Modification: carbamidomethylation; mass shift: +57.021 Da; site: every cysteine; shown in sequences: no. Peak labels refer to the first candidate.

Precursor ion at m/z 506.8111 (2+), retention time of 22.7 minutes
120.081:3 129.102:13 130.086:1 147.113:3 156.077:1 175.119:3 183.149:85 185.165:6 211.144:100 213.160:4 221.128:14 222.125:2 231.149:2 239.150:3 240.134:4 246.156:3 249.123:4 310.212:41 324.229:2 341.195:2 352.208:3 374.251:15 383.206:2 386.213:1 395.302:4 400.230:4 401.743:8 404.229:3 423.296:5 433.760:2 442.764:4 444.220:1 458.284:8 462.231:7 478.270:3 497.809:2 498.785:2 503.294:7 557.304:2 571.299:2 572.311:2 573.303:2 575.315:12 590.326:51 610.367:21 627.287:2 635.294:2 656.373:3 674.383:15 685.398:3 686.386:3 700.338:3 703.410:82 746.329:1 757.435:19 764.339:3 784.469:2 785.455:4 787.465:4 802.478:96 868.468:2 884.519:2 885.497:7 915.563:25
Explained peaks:
147.113,y1
374.251,y3
503.294,y4
590.326,y5
703.410,y6
352.208,y6++
802.478,y7
401.743,y7++
915.563,y8
458.284,y8++
211.144,b2
310.212,b3
423.296,b4
433.760,b8++
129.102,y1-H2O
130.086,y1-NH3
572.311,y5-H2O
573.303,y5-NH3
685.398,y6-H2O
686.386,y6-NH3
784.469,y7-H2O
785.455,y7-NH3
183.149,a2
395.302,a4
497.809,p-H2O++
185.165,int(LV-CO)
213.160,int(LV)
444.220,int(SEAR)
Possible sequences:
* PLVLSEARK: confident
Molecular formula: C45H81N13O13 | Calculated mass: 1011.6077 Da | Explained intensity: 78% | Bond coverage: 7 of 8 | Measured neutral mass: 1011.608 Da | Order not shown by the fragments: A7-R8

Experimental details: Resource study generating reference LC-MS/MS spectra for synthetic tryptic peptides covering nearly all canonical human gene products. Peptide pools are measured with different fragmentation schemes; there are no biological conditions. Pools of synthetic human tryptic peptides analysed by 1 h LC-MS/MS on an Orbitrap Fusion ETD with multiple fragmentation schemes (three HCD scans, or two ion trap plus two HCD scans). Acquired with HCD fragmentation. Origin: chemical peptide synthesis.